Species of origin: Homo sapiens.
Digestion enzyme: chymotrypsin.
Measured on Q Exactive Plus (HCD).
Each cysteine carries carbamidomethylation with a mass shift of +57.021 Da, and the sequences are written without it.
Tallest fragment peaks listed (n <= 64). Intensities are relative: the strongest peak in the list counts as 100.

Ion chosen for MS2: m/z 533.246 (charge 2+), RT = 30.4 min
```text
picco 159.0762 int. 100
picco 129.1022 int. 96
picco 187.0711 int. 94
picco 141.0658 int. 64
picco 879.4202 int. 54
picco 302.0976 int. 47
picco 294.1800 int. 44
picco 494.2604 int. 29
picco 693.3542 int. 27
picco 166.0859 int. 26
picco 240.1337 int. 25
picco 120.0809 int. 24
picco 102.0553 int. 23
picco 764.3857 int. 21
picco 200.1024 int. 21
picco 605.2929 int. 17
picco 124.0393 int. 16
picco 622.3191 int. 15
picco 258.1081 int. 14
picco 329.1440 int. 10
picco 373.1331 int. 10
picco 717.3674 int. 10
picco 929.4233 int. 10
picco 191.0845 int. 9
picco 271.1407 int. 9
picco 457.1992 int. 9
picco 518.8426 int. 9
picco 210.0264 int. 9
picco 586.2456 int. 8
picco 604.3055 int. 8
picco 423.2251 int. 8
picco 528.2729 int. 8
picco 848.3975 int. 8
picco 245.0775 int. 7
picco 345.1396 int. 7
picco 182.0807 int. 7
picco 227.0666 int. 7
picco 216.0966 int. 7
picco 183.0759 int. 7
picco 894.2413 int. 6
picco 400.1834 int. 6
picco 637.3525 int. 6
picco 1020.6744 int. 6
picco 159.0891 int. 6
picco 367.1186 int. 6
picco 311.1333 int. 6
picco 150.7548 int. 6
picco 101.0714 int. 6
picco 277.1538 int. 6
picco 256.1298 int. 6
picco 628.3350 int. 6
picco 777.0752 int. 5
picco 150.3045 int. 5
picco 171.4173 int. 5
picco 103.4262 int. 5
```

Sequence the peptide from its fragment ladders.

From precursor m/z 533.246 and charge 2+, the neutral mass comes to 1064.477 Da.

y series, C-terminal residue first, counted from water plus a proton (19.018):
y1 166.0859: +147.0681 = F
y2 294.1800: +128.0941 = K
y3 423.2251: +129.0451 = E
y4 494.2604: +71.0353 = A
y5 622.3191: +128.0587 = Q
y6 693.3542: +71.0351 = A
y7 764.3857: +71.0315 = A
y8 879.4202: +115.0345 = D
Remainder from the last y ion to MH+: 186.06 = possibly W, or A + D, or E + G (order not shown)

b-ion ladder, read starting at the N-terminus, from a single proton (1.007):
b(n) 187.0711: +186.0638 = possibly W, or A + D, or E + G (order not shown)
b(n) 302.0976: +115.0265 = D
b(n) 373.1331: +71.0355 = A

Together the steps give <186.0638>DAAQAEKF, with each open stretch written as its mass.

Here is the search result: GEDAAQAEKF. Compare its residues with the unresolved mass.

Gap 186.0638 -> GE (186.064)
Peptide mass: 1064.477 Da (calculated).

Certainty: confident, 99%
Peak annotations: 159.0762 a2, 187.0711 b2, 879.4202 y8, 302.0976 b3, 294.1800 y2, 494.2604 y4, 693.3542 y6, 166.0859 y1, 120.0809 immonium F, 102.0553 immonium E, 764.3857 y7, 200.1024 int AQ, 605.2929 y5-NH3, 622.3191 y5, 258.1081 int DAA, 329.1440 int QAE, 373.1331 b4, 271.1407 int AAQ, 604.3055 y5-H2O, 423.2251 y3, 245.0775 int ED, 345.1396 a4, 227.0666 int ED-H2O, 400.1834 int AQAE, 311.1333 int QAE-H2O, 101.0714 immonium Q, 277.1538 y2-NH3